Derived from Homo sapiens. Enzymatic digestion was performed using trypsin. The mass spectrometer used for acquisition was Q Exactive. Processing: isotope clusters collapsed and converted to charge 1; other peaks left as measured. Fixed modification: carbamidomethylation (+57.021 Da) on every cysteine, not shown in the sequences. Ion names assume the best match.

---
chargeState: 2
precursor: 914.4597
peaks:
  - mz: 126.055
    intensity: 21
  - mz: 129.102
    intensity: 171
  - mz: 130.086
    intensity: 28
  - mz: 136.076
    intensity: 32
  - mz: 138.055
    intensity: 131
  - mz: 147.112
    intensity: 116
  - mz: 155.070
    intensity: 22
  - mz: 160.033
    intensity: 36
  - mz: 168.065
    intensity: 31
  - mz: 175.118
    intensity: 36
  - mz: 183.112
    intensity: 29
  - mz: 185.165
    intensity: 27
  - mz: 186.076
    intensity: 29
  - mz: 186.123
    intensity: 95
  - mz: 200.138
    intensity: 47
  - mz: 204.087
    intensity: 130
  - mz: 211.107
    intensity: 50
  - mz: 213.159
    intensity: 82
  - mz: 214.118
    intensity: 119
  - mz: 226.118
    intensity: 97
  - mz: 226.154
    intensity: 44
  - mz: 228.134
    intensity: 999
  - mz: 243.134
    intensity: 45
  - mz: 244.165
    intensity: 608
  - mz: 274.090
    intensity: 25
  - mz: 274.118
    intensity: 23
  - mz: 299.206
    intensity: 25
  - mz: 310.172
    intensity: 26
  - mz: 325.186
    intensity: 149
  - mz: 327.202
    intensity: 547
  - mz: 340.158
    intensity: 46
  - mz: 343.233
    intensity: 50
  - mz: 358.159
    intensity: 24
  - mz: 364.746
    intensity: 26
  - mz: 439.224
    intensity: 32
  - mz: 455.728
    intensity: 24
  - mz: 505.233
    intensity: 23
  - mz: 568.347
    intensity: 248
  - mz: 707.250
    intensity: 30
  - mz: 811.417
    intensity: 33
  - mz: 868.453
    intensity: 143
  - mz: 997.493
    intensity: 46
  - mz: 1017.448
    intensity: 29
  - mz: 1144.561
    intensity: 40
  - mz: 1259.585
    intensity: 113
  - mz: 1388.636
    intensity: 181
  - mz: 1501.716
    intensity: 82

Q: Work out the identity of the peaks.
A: 228.134 [b2] | 244.165 [y2] | 327.202 [b3] | 568.347 [y5] | 1388.636 [y12] | 129.102 [y1-H2O] | 325.186 [internal PQV] | 868.453 [y8] | 214.118 [internal NV] | 147.112 [y1] | 1259.585 [y11] | 226.118 [internal PQ] | 186.123 [internal NV-CO] | 1501.716 [y13] | 213.159 [internal VL] | 343.233 [y3] | 211.107 [b2-NH3] | 200.138 [a2] | 340.158 [internal NPQ] | 997.493 [y9] | 243.134 [internal LE] | 226.154 [y2-H2O] | 1144.561 [y10] | 130.086 [y1-NH3] | 185.165 [internal VL-CO] | 310.172 [b3-NH3] | 299.206 [a3] | 358.159 [internal LED]

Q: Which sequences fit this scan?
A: INVLEDFEGENPQVPK (confidence 99%)